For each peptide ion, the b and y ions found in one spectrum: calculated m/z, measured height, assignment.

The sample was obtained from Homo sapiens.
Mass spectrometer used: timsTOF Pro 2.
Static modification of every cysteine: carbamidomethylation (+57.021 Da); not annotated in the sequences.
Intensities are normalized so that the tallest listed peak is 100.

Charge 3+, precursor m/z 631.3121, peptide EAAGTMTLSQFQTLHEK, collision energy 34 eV
[413.2143, 75%] y3
[515.7695, 100%] y8^2
[526.2984, 90%] y4
[627.3461, 87%] y5
[666.3513, 79%] y11^2
[755.4046, 77%] y6
[846.4247, 99%] y15^2
[1117.5636, 25%] y9
[1230.6477, 28%] y10
[1331.6954, 34%] y11

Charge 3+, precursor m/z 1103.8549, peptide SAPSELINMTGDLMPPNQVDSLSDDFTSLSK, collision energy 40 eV
[234.1448, 100%] y2
[912.4309, 63%] y8
[925.4443, 97%] y17^2
[943.4553, 60%] b9
[990.9646, 74%] y18^2
[999.4630, 54%] y9
[1184.0547, 83%] y22^2
[1306.5963, 85%] y24^2
[1314.6060, 59%] y12
[1329.6355, 40%] b13
[1460.6760, 78%] b14

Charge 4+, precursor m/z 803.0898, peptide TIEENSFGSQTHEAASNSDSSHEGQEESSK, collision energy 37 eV
[321.1768, 49%] y3
[344.1816, 74%] b3
[450.2195, 30%] y4
[473.2242, 26%] b4
[559.2415, 65%] y10^2
[587.2672, 36%] b5
[602.7574, 48%] y11^2
[674.2991, 42%] b6
[703.7869, 49%] y13^2
[707.3206, 42%] y6
[801.8552, 59%] b15^2
[804.3244, 100%] y15^2
[875.3615, 67%] y17^2
[939.8828, 47%] y18^2
[1194.9922, 48%] y23^2
[1204.5077, 35%] y11
[1268.5264, 8%] y24^2

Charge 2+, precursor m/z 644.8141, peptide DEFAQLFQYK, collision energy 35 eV
[245.0768, 60%] b2
[310.1761, 93%] y2
[392.1452, 100%] b3
[438.2347, 52%] y3
[463.1823, 91%] b4
[585.3031, 67%] y4
[698.3872, 72%] y5
[704.3250, 89%] b6
[826.4457, 73%] y6
[851.3934, 99%] b7
[897.4829, 77%] y7

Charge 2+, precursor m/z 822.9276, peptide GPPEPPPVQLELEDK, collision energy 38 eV
[252.1343, 96%] b3
[262.1397, 50%] y2
[381.1768, 66%] b4
[478.2296, 30%] b5
[575.2824, 31%] b6
[633.3090, 59%] y5
[746.3931, 54%] y6
[771.4036, 36%] b8
[874.4517, 37%] y7
[1070.5729, 47%] y9
[1167.6256, 41%] y10
[1264.6783, 100%] y11
[1383.7155, 36%] b13
[1393.7209, 39%] y12
[1490.7737, 32%] y13

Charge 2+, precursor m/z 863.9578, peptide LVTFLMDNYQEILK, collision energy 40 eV
[260.1969, 79%] y2
[574.3599, 100%] b5
[630.3821, 79%] y5
[793.4454, 77%] y6
[1153.5558, 80%] y9

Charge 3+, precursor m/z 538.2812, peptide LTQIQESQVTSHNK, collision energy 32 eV
[293.6508, 40%] y5^2
[343.1976, 51%] b3
[398.2146, 100%] y3
[456.2816, 51%] b4
[485.2467, 65%] y4
[515.2516, 65%] y9^2
[579.2809, 29%] y10^2
[584.3402, 17%] b5
[586.2944, 62%] y5
[635.8229, 29%] y11^2
[685.3628, 58%] y6
[699.8522, 54%] y12^2
[713.3828, 30%] b6
[813.4213, 38%] y7
[900.4534, 53%] y8
[1029.4960, 29%] y9
[1157.5546, 74%] y10
[1270.6385, 15%] y11

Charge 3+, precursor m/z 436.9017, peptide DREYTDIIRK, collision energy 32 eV
[272.1353, 85%] b2
[303.2139, 60%] y2
[401.1779, 93%] b3
[416.2980, 67%] y3
[529.3820, 7%] y4
[564.2413, 100%] b4
[644.4090, 44%] y5
[665.2889, 47%] b5
[780.3159, 34%] b6

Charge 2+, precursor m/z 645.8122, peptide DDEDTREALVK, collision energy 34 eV
[359.2653, 87%] y3
[475.1307, 30%] b4
[861.3221, 47%] b7
[932.3592, 100%] b8
[1045.4432, 74%] b9
[1144.5117, 37%] b10

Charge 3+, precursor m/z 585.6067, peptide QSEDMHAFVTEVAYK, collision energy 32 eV
[310.1761, 50%] y2
[381.2133, 26%] y3
[480.2816, 50%] y4
[582.8060, 8%] y10^2
[648.3263, 100%] y11^2
[705.8397, 68%] y12^2
[710.3719, 39%] y6
[728.2668, 32%] b6
[813.8771, 100%] y14^2
[956.5088, 9%] y8